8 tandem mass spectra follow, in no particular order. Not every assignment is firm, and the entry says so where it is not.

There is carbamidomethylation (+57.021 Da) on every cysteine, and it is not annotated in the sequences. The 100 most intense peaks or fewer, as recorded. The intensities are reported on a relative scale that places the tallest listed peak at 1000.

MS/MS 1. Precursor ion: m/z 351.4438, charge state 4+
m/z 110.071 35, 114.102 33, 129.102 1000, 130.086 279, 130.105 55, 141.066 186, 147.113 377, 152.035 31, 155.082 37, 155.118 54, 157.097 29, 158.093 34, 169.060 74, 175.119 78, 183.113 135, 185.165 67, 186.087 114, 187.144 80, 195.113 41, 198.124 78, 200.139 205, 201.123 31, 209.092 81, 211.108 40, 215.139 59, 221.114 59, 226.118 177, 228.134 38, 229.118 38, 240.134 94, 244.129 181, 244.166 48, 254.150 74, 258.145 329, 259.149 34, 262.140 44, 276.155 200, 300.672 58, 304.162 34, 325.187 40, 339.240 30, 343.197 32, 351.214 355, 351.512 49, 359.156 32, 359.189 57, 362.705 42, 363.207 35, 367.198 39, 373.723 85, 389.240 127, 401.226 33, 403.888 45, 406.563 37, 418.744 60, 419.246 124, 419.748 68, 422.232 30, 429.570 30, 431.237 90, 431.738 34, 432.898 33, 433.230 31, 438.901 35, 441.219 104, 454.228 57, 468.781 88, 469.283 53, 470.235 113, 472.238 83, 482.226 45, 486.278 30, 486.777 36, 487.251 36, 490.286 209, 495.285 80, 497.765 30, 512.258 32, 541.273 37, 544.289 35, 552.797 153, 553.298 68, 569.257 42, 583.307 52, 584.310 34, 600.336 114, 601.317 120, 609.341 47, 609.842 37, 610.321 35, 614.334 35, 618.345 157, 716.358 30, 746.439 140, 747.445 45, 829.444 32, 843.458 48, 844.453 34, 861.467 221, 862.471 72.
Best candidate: ANLDKN(deam)KQTLEK
Estimated probability: 99%
Close rivals: nothing close
Peak identities: 129.102 is y1-18; 147.113 is y1; 258.145 is y2-18; 130.086 is y1-17; 861.467 is y7; 490.286 is y4; 200.139 is int(NL-28); 276.155 is y2; 244.129 is int(DK); 618.345 is y5; 552.797 is y9(2+); 746.439 is y6; 389.240 is y3; 601.317 is y5-17; 600.336 is y5-18; 186.087 is b2; 431.237 is y7(2+); 373.723 is y6(2+); 472.238 is int(LDKN(deam)); 187.144 is int(TL-28); 495.285 is y8(2+); 169.060 is b2-17; 862.471 is y7 13C; 553.298 is y9(2+) 13C; 215.139 is int(TL); 300.672 is y5-18(2+); 130.105 is y1-18 13C; 843.458 is y7-18; 609.341 is y10(2+); 747.445 is y6 13C; 325.187 is int(QTL-18); 229.118 is int(LD); 228.134 is int(NL); 406.563 is y10(3+); 609.842 is y10(2+) 13C; 486.777 is y8-17(2+); 487.251 is int(DKN(deam)K); 544.289 is y9-17(2+); 259.149 is y2-18 13C; 431.738 is y7(2+) 13C; 158.093 is a2; 359.156 is int(DKN(deam)); 343.197 is int(QTL); 201.123 is int(LD-28); 422.232 is y7-18(2+); 486.278 is y8-18(2+)

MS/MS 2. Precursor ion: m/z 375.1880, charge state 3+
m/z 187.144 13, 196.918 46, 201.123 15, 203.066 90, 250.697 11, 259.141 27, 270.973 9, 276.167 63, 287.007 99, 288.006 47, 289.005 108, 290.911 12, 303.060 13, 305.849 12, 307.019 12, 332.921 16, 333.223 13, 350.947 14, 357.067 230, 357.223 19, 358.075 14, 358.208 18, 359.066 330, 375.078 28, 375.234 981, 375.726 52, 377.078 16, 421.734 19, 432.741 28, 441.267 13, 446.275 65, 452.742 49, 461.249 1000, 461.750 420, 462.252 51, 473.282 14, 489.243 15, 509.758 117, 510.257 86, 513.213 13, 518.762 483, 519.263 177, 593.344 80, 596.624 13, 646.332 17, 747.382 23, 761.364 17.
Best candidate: SDGDRFAVTR
Estimated probability: 99%
Close rivals: nothing close
Peak identities: 461.249 is y8(2+); 518.762 is y9(2+); 461.750 is y8(2+) 13C; 519.263 is y9(2+) 13C; 509.758 is y9-18(2+); 203.066 is b2; 510.257 is y9-18(2+) 13C; 593.344 is y5; 446.275 is y4; 276.167 is y2; 462.252 is y8(2+) 13C2; 432.741 is y7(2+); 259.141 is y2-17; 357.223 is y3-18; 358.208 is y3-17; 201.123 is int(VT)

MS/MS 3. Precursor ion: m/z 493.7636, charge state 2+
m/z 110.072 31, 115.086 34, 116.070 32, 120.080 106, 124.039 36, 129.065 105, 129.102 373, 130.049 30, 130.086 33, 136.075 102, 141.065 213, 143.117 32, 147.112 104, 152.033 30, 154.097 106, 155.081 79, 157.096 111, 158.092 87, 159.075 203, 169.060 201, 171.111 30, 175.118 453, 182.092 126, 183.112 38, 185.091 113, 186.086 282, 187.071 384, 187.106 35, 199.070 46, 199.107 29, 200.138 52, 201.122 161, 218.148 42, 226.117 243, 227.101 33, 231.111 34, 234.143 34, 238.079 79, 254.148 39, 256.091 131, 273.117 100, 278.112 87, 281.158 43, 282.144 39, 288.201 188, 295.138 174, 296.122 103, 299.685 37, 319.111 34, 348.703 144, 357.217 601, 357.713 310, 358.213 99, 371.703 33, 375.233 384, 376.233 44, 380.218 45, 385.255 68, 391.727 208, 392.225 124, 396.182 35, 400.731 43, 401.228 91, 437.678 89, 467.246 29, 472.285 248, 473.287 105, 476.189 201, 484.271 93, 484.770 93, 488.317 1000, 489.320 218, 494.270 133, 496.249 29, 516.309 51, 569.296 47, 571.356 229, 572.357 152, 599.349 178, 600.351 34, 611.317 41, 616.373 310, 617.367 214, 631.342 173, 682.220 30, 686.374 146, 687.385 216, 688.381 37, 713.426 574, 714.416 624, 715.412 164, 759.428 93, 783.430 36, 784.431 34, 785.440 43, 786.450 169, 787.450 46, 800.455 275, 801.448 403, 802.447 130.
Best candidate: GQ(deam)SPQLSLR
Estimated probability: 98%
Close rivals: nothing close
Peak identities: 488.317 is y4; 357.217 is y6(2+); 713.426 is y6; 175.118 is y1; 375.233 is y3; 187.071 is b2; 616.373 is y5; 800.455 is y7; 226.117 is int(PQ); 489.320 is y4 13C; 391.727 is y7-18(2+); 159.075 is a2; 169.060 is b2-18; 288.201 is y2; 599.349 is y5-17; 201.122 is int(LS); 348.703 is y6-17(2+); 256.091 is b3-18; 392.225 is y7-18(2+) 13C; 185.091 is int(SP); 157.096 is int(SP-28); 158.092 is y1-17; 376.233 is y3 13C; 400.731 is y7(2+); 183.112 is int(LS-18); 299.685 is y5-18(2+); 783.430 is y7-17; 784.431 is y7-17 13C; 600.351 is y5-17 13C

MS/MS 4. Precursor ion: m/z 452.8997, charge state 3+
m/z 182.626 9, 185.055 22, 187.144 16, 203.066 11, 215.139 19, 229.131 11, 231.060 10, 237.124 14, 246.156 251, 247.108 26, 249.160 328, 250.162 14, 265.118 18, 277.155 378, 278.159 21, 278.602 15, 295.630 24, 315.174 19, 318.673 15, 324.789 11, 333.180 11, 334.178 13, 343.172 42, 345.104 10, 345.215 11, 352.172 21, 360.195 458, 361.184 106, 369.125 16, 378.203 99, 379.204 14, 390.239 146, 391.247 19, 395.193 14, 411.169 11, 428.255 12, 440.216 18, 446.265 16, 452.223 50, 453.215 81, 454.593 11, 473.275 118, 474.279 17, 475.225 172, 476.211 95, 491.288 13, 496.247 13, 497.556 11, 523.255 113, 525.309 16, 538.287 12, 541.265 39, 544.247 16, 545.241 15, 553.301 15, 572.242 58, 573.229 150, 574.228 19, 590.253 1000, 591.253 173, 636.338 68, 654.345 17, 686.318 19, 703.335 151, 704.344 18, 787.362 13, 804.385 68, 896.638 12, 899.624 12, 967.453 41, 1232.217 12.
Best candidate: IYLYTLNDN(deam)AR
Estimated probability: 70%
Close rivals: IYLYTLN(deam)DNAR 25%
Positional isomers that this scan does not fully resolve.
Peak identities under the best match: 590.253 is y5; 277.155 is b2; 249.160 is a2; 246.156 is y2; 591.253 is y5 13C; 475.225 is y8-18(2+); 703.335 is y6; 573.229 is y5-17; 390.239 is b3; 361.184 is y3; 378.203 is int(LYT); 476.211 is y4; 636.338 is b5-18; 804.385 is y7; 572.242 is y5-18; 343.172 is y3-18; 967.453 is y8; 541.265 is int(YLYT); 247.108 is int(YT-18); 295.630 is y5(2+); 352.172 is y6(2+); 278.159 is b2 13C; 215.139 is int(TL); 391.247 is b3 13C; 686.318 is y6-17; 574.228 is y5-17 13C; 440.216 is int(YLY); 265.118 is int(YT); 704.344 is y6 13C; 654.345 is b5; 187.144 is int(TL-28); 525.309 is a4; 553.301 is b4; 379.204 is int(LYT) 13C; 250.162 is a2 13C; 237.124 is int(YT-28); 787.362 is y7-17; 491.288 is int(LYTL); 229.131 is y2-17; 203.066 is int(DN(deam)-28); 345.104 is int(NDN(deam)); 231.060 is int(DN(deam))

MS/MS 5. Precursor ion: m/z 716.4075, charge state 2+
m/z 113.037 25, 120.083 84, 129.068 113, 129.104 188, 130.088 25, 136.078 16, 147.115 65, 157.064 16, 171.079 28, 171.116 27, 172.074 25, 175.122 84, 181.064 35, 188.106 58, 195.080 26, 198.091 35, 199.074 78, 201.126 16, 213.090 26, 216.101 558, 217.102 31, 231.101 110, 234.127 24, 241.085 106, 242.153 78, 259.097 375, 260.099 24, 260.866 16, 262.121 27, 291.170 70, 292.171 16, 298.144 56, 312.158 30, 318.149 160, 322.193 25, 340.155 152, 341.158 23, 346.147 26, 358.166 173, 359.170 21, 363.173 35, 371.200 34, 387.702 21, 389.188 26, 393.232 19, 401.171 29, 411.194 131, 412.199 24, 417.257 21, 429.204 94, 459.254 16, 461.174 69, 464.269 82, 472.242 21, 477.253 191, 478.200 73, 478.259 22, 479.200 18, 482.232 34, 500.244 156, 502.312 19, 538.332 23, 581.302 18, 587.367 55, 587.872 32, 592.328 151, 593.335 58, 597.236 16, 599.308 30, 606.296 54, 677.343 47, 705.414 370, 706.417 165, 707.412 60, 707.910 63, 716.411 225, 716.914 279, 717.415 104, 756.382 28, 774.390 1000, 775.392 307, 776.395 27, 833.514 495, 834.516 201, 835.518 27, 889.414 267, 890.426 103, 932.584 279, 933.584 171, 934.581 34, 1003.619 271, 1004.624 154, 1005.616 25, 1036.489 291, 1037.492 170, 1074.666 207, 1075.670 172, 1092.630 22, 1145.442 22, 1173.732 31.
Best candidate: EEVAAVKIQAAFR
Estimated probability: 99%
Close rivals: nothing close
Peak identities: 833.514 is y7; 259.097 is b2; 705.414 is y6; 932.584 is y8; 716.914 is p(2+) 13C; 1003.619 is y9; 716.411 is p(2+); 1074.666 is y10; 834.516 is y7 13C; 358.166 is b3; 1075.670 is y10 13C; 933.584 is y8 13C; 706.417 is y6 13C; 500.244 is b5; 1004.624 is y9 13C; 340.155 is b3-18; 592.328 is y5; 411.194 is b4-18; 231.101 is a2; 241.085 is b2-18; 717.415 is p(2+) 13C2; 429.204 is b4; 175.122 is y1; 120.083 is F immonium; 464.269 is y4; 242.153 is int(IQ); 707.910 is p-17(2+); 593.335 is y5 13C; 587.367 is y11(2+); 482.232 is b5-18; 371.200 is int(EVAA); 934.581 is y8 13C2; 587.872 is y11(2+) 13C; 1173.732 is y11; 599.308 is b6; 835.518 is y7 13C2; 171.116 is int(VA); 322.193 is y2; 412.199 is b4-18 13C; 260.099 is b2 13C; 341.158 is b3-18 13C; 1092.630 is b11-18; 417.257 is y7(2+); 359.170 is b3 13C; 502.312 is y9(2+); 393.232 is y3; 581.302 is b6-18

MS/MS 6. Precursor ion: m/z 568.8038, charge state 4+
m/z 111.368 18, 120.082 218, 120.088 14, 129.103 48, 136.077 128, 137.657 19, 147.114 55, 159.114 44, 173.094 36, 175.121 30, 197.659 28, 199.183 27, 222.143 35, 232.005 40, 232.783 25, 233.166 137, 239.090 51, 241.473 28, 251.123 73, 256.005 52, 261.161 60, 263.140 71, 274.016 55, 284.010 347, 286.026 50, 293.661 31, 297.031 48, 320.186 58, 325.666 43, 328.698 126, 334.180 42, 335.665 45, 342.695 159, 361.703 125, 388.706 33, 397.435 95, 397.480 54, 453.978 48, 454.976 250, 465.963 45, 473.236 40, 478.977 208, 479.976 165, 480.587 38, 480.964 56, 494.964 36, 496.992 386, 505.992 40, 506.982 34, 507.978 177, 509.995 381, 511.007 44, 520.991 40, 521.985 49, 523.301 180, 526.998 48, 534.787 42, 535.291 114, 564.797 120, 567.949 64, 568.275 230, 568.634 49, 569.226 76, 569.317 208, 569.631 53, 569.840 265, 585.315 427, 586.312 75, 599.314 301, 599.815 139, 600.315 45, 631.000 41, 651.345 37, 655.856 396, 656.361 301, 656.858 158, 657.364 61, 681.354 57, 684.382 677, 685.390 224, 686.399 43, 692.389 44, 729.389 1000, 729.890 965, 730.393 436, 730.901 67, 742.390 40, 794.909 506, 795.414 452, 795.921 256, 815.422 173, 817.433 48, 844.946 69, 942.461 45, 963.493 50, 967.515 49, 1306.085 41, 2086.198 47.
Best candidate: SRNLNVMFIETSAKTGYNVK
Estimated probability: 90%
Close rivals: nothing close
Peak identities: 729.389 is y13(2+); 729.890 is y13(2+) 13C; 684.382 is b6; 794.909 is y14(2+); 795.414 is y14(2+) 13C; 730.393 is y13(2+) 13C2; 585.315 is b5; 655.856 is y12(2+); 656.361 is y12(2+) 13C; 599.314 is y11(2+); 795.921 is y14(2+) 13C2; 685.390 is b6 13C; 120.082 is F immonium; 815.422 is b7; 342.695 is b6(2+); 656.858 is y12(2+) 13C2; 599.815 is y11(2+) 13C; 233.166 is int(FI-28); 136.077 is Y immonium; 730.901 is y13(2+) 13C3; 657.364 is y12(2+) 13C3; 261.161 is int(FI); 681.354 is y6; 147.114 is y1; 967.515 is y9; 129.103 is y1-18; 600.315 is y11(2+) 13C2; 686.399 is b6 13C2; 334.180 is b6-17(2+); 534.787 is y10(2+); 473.236 is b8-17(2+)

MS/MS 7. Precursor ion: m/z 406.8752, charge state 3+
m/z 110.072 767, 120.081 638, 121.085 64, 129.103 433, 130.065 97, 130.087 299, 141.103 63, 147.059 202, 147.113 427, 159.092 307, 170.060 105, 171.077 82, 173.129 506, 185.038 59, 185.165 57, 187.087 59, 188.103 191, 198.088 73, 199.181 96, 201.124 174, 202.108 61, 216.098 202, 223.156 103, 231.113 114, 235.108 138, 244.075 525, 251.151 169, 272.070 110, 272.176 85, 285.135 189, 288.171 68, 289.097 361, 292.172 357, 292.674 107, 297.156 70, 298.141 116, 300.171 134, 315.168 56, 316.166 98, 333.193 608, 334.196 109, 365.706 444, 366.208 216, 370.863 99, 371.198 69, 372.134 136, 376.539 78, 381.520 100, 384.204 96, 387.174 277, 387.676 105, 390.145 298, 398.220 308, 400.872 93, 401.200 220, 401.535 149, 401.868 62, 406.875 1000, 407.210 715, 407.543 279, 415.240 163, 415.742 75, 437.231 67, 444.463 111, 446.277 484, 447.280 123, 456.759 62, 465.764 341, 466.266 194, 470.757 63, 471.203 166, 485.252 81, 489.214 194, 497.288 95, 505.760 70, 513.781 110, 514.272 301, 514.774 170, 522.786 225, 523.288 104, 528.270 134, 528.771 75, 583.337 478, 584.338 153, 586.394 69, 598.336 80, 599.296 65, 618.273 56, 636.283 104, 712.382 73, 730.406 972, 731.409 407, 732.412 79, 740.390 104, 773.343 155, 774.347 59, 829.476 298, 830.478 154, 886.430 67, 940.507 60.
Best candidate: (carb)-MNTVFHIWK
Estimated probability: 99%
Close rivals: nothing close
Peak identities: 406.875 is p(3+); 730.406 is y5; 110.072 is H immonium; 407.210 is p(3+) 13C; 120.081 is F immonium; 333.193 is y2; 173.129 is int(TV-28); 446.277 is y3; 583.337 is y4; 365.706 is y5(2+); 129.103 is y1-18; 147.113 is y1; 731.409 is y5 13C; 289.097 is b2; 292.172 is y4(2+); 465.764 is y7(2+); 398.220 is int(FHI); 159.092 is W immonium; 514.272 is y8-17(2+); 130.087 is y1-17; 390.145 is b3; 829.476 is y6; 407.543 is p(3+) 13C2; 387.174 is b6(2+); 522.786 is y8(2+); 401.200 is p-17(3+); 366.208 is y5(2+) 13C; 216.098 is int(NT); 147.059 is a1; 489.214 is b4; 466.266 is y7(2+) 13C; 188.103 is int(NT-28); 285.135 is int(FH); 201.124 is int(TV); 514.774 is y8-17(2+) 13C; 251.151 is int(HI); 471.203 is b4-18; 415.240 is y6(2+); 773.343 is b6; 830.478 is y6 13C; 584.338 is y4 13C; 401.535 is p-17(3+) 13C; 372.134 is b3-18; 300.171 is int(IW); 447.280 is y3 13C; 272.070 is b2-17; 513.781 is y8-18(2+); 334.196 is y2 13C; 292.674 is y4(2+) 13C; 387.676 is b6(2+) 13C; 636.283 is b5; 523.288 is y8(2+) 13C; 223.156 is int(HI-28); 316.166 is y2-17; 384.204 is int(VFH); 497.288 is int(VFHI); 400.872 is p-18(3+); 272.176 is int(IW-28); 485.252 is int(TVFH); 732.412 is y5 13C2; 415.742 is y6(2+) 13C; 198.088 is int(NT-18); 297.156 is int(NTV-18); 437.231 is int(HIW); 886.430 is b7; 121.085 is F immonium 13C; 456.759 is y7-18(2+); 401.868 is p-17(3+) 13C2; 774.347 is b6 13C; 618.273 is b5-18; 315.168 is int(NTV)

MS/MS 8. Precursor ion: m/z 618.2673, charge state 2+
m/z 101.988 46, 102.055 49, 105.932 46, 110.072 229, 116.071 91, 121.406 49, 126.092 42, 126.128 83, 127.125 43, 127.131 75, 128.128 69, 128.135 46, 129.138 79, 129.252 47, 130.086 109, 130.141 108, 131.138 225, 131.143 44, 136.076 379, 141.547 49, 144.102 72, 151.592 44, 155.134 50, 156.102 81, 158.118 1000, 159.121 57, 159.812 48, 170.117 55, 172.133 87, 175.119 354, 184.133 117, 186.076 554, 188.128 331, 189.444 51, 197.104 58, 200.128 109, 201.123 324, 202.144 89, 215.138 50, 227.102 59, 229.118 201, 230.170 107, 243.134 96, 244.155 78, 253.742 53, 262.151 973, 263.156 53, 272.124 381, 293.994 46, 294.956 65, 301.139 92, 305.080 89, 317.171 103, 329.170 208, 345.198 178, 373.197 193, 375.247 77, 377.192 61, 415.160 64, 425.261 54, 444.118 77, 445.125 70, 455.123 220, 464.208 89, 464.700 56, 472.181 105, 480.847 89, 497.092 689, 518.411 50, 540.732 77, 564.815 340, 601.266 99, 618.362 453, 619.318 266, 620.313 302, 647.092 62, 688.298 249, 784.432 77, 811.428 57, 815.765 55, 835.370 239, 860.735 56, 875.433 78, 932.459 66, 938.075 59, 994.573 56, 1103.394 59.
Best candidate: (carb)-DLEFSHSDSR
Estimated probability: 99%
Close rivals: nothing close
Peak identities: 262.151 is y2; 272.124 is b2; 175.119 is y1; 688.298 is y6; 835.370 is y7; 110.072 is H immonium; 601.266 is y5; 301.139 is y5(2+); 464.208 is y4; 263.156 is y2 13C; 102.055 is E immonium

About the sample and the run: Species: Homo sapiens. Protein digestion was performed with trypsin. The fragments were produced by HCD.